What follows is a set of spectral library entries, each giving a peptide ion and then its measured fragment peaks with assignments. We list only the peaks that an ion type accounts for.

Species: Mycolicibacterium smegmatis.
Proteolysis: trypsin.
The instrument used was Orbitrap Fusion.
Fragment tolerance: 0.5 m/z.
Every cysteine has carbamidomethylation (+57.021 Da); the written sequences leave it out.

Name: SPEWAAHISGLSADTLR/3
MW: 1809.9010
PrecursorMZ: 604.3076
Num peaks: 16
159.1 26 immonium W
175.1 41 y1
185.1 23 b2
288.2 14 y2
314.2 12 b3
389.2 10 y3
571.4 100 b5
572.4 31 b5 M+1
575.4 13 y5
585.5 12 y11++
662.5 15 y6
749.6 13 y14++
832.5 18 y8
919.6 21 y9
920.4 8 y9 M+1
1032.6 18 y10
Conf.: 0.99

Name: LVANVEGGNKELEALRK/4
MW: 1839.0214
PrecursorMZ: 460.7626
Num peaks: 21
129.1 29 y1-H2O
130.1 52 y1-NH3
185.2 100 a2
213.1 49 b2
285.1 24 y2-H2O
303.2 12 y2
398.3 16 b4 or y3-H2O
416.4 13 y3
487.3 44 y4
598.4 36 y5-H2O or a6
608.1 72 y11++
616.3 36 y5
655.3 14 a7
672.3 31 y12++
722.1 25 y13++
729.5 35 y6
779.1 13 y14++
814.5 11 y15++
841.4 9 y7-NH3
858.5 38 y7
859.5 25 y7 M+1
Conf.: 0.99

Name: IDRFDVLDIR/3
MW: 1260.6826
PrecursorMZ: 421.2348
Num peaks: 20
158.1 5 y1-NH3
175.2 26 y1
201.1 10 a2
229.2 5 b2
270.3 2 y2-H2O
271.2 8 y2-NH3
288.2 100 y2
324.3 3 b5++
368.3 3 b3-NH3
403.3 20 y3
404.3 4 y3 M+1
516.3 9 y4
532.4 2 b4
575.2 10 y9++
615.5 2 y5
647.4 48 b5
648.4 18 b5 M+1
746.4 13 b6
747.5 5 b6 M+1
877.6 2 y7
Conf.: 0.99

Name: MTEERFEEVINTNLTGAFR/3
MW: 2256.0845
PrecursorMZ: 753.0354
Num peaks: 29
175.1 24 y1
205.1 13 a2
215.2 17 b2-H2O
233.1 10 b2
450.3 44 y4
451.3 11 y4 M+1
526.9 21 b8++
551.3 81 y5
552.3 16 y5 M+1
664.4 43 y6
665.4 16 y6 M+1
732.3 32 y13++
778.5 48 y7
779.5 19 y7 M+1
879.4 35 y8
904.7 11 b15++
923.4 19 b7
924.4 10 b7 M+1
975.5 16 y9-H2O
993.5 65 y9
994.5 40 y9 M+1
1052.5 100 b8
1053.5 51 b8 M+1
1089.6 11 y10-NH3
1106.6 17 y10
1151.5 67 b9
1152.5 40 b9 M+1
1264.7 22 b10
1265.6 15 b10 M+1
Conf.: 0.99

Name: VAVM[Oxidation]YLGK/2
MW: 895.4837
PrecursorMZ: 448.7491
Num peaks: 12
129.1 47 y1-H2O
136.1 22 immonium Y
143.1 100 a2
147.2 31 y1
171.1 57 b2
204.2 51 y2
317.2 39 y3
480.4 60 y4
627.5 36 y5
628.4 11 y5 M+1
726.4 13 y6
797.5 32 y7
Conf.: 0.99